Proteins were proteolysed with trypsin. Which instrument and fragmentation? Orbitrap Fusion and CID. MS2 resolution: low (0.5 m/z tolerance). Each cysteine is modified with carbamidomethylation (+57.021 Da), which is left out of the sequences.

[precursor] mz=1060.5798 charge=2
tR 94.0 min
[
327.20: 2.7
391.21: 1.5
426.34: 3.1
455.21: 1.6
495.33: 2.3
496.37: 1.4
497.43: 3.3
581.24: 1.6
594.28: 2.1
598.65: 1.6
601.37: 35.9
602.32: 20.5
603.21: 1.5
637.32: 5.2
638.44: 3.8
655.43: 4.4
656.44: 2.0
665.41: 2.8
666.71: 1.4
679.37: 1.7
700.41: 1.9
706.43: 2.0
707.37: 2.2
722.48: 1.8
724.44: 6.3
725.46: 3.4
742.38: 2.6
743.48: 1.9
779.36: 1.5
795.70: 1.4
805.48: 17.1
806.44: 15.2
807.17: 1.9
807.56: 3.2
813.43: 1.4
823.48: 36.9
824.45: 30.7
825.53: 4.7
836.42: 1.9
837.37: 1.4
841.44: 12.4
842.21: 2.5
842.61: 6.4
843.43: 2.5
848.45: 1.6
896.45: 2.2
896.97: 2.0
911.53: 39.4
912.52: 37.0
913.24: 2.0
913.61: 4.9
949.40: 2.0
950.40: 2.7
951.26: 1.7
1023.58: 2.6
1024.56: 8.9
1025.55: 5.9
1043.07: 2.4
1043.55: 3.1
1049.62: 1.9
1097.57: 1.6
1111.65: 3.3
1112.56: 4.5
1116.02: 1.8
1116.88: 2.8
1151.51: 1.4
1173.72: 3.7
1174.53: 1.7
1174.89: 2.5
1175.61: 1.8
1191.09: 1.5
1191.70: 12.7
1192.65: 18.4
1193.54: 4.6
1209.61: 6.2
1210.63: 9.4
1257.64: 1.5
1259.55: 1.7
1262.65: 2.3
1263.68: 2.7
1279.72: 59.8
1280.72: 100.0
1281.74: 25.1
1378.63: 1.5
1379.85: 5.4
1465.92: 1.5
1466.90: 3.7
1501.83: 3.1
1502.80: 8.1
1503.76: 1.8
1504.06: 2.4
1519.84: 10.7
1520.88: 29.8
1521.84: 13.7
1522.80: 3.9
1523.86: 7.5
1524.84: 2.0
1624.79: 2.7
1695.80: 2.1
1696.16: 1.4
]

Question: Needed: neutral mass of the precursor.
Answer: 2119.145 Da, where the mass equals 2 times (m/z − 1.00728).

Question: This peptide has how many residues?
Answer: Peptide length = 21 residues.

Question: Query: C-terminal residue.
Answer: Residue: lysine (K).

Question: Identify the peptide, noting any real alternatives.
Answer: NIVVATGSVPASLPNVPIDEK
Estimated confidence: firm
Alternative assignments: none in contention

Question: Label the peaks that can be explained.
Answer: b3 = 327.20 | y3 = 391.21 | b4 = 426.34 | b5 = 497.43 | y5 = 601.37 | b7-H2O = 637.32 | b7 = 655.43 | b7 M+1 = 656.44 | y6 = 700.41 | b8-H2O = 724.44 | b8 = 742.38 | b9-H2O = 823.48 | b9 = 841.44 | y8 = 911.53 | y9 = 1024.56 | y9 M+1 = 1025.55 | y10 = 1111.65 | b13-H2O = 1191.70 | b13-NH3 = 1192.65 | b13-NH3 M+1 = 1193.54 | b13 = 1209.61 | y12-NH3 = 1262.65 | y12 = 1279.72 | b16-H2O = 1501.83 | b16-NH3 = 1502.80 | b16-NH3 M+1 = 1503.76 | b16 = 1519.84

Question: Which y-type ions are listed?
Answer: y3, y5, y6, y8, y9, y10 and y12.

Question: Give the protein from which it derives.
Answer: Dihydrolipoyl dehydrogenase (AB1Y20_007235, A0AB34ITY1), residues 178 to 198.

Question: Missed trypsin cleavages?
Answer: No, none.

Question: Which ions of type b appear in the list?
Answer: b3, b4, b5, b7, b8, b9, b13 and b16.